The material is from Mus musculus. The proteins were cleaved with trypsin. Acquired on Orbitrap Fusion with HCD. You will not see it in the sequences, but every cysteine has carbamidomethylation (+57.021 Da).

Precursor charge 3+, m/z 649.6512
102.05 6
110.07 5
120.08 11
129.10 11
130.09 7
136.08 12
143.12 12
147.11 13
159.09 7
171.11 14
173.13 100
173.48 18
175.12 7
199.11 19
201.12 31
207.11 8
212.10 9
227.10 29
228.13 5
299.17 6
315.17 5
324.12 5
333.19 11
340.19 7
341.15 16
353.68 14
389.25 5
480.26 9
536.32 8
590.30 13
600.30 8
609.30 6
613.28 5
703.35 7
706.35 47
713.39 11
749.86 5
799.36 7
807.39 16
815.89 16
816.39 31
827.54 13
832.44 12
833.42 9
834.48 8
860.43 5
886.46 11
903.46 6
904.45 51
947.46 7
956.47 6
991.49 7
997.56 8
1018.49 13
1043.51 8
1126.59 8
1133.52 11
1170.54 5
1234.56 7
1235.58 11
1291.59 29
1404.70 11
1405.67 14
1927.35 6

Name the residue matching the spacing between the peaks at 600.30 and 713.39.
The peaks are 113.09 apart, matching leucine or isoleucine (L/I) with residue mass 113.08.

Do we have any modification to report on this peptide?
Yes. Reportable: a diglycine remnant of ubiquitin on K1.

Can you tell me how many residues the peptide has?
The peptide has 16 residues.

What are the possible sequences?
1. K[GG]LEDINESPTPEGFTR	99%

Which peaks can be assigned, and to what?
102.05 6 imm(E)
110.07 5 unassigned
120.08 11 imm(F)
129.10 11 unassigned
130.09 7 unassigned
136.08 12 unassigned
143.12 12 unassigned
147.11 13 unassigned
159.09 7 unassigned
171.11 14 unassigned
173.13 100 unassigned
173.48 18 unassigned
175.12 7 y1
199.11 19 unassigned
201.12 31 unassigned
207.11 8 unassigned
212.10 9 unassigned
227.10 29 unassigned
228.13 5 unassigned
299.17 6 unassigned
315.17 5 unassigned
324.12 5 unassigned
333.19 11 unassigned
340.19 7 unassigned
341.15 16 unassigned
353.68 14 y6²⁺
389.25 5 unassigned
480.26 9 y4
536.32 8 unassigned
590.30 13 unassigned
600.30 8 b4
609.30 6 y5
613.28 5 unassigned
703.35 7 unassigned
706.35 47 y6
713.39 11 b5
749.86 5 unassigned
799.36 7 unassigned
807.39 16 y7
815.89 16 unassigned
816.39 31 unassigned
827.54 13 unassigned
832.44 12 unassigned
833.42 9 unassigned
834.48 8 unassigned
860.43 5 unassigned
886.46 11 y8-H2O
903.46 6 unassigned
904.45 51 y8
947.46 7 unassigned
956.47 6 b7
991.49 7 y9
997.56 8 unassigned
1018.49 13 unassigned
1043.51 8 b8
1126.59 8 unassigned
1133.52 11 unassigned
1170.54 5 unassigned
1234.56 7 y11
1235.58 11 y11+i
1291.59 29 unassigned
1404.70 11 unassigned
1405.67 14 unassigned
1927.35 6 unassigned